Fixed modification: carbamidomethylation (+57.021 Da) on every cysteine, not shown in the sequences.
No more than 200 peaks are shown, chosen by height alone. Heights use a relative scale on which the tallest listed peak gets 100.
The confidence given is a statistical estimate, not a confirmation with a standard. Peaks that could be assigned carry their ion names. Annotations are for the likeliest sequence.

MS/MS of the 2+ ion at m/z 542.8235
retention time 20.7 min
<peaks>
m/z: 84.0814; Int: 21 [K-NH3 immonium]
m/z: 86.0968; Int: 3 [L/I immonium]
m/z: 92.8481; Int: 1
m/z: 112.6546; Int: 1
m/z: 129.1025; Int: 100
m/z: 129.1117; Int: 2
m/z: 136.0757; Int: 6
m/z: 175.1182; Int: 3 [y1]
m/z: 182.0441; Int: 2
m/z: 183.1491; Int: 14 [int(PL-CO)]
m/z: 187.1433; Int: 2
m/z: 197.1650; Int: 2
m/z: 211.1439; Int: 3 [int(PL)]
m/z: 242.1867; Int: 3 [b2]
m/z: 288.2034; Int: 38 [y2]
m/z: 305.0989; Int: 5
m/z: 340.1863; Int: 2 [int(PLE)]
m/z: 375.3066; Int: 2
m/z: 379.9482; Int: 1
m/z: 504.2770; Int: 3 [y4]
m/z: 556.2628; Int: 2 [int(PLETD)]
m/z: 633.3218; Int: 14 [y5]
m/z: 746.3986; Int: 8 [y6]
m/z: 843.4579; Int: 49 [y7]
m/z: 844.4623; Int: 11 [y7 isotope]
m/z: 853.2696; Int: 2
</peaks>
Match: LKPLETDLR
Reliability: almost certain
Competing matches: none in contention
Explained intensity: 58%
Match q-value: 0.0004
Measured neutral mass: 1083.632 Da
Residues whose order the peaks leave open: L1-K2, T6-D7

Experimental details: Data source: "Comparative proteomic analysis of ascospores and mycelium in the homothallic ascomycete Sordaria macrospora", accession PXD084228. The sample comes from Sordaria macrospora. The sample: genotype: wild type; medium: SWG medium. Proteins were proteolysed with trypsin. The fragmentation method was HCD, and the measurements were made on Q Exactive HF.